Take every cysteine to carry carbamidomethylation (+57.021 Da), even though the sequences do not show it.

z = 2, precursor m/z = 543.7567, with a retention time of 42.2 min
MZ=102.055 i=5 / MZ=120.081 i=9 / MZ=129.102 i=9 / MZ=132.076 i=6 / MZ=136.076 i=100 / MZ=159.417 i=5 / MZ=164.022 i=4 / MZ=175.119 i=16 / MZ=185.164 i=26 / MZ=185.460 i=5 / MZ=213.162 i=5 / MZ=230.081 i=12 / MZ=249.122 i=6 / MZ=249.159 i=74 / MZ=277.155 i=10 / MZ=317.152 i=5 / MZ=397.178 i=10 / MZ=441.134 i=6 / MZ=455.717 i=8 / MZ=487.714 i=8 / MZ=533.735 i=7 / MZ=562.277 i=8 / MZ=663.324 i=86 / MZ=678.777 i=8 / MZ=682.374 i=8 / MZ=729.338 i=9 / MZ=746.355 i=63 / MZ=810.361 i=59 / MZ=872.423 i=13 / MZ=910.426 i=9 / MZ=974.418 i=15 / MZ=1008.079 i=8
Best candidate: LYM[Oxidation]TCNLR
Confidence in the match: 99%
Calculated mass: 1085.4998 Da; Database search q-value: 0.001; Species: Drosophila melanogaster; Observed mass: 1085.499 Da
Peak assignments:
175.119 → y1 +R
562.277 → y4 +CNL
663.324 → y5 +T
810.361 → y6 +M[Oxidation]
277.155 → b2 +LY
249.159 → a2
136.076 → imm. Y

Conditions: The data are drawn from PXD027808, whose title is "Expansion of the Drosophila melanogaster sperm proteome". The analysed material came from Drosophila melanogaster. Experimental condition: strain: w1118; material: sperm from seminal vesicles; time: 7 days old; medium: cornmeal medium. The proteins had been digested by trypsin. Instrument | Q Exactive.